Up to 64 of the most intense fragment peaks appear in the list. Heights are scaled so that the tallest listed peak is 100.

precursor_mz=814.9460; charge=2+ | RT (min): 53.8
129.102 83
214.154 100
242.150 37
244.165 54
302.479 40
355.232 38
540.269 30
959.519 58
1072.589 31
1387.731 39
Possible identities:
#1 QLLDSLSAVENSKPK	90%
PTMs: none
Calculated mass: 1627.8781 Da
Precursor mass error: -0.4 ppm
Intensity explained: 92%
Bond coverage: 5 of 14
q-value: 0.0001
Observed mass: 1627.877 Da
Order taken from the database: Q1-L2, D4-S5, S7-K13, P14-K15
Annotation:
- y1-H2O, 129.102
- a2, 214.154
- b2, 242.150
- y2, 244.165
- b3, 355.232
- b5-NH3, 540.269
- y9, 959.519
- y10, 1072.589
- y13, 1387.731

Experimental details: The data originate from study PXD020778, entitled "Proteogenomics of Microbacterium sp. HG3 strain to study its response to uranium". organism=Microbacterium sp. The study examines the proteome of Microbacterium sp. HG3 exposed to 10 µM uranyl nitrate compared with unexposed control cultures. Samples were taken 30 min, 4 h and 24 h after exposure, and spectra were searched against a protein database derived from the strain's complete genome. Digested with trypsin. Instrument | Q Exactive HF.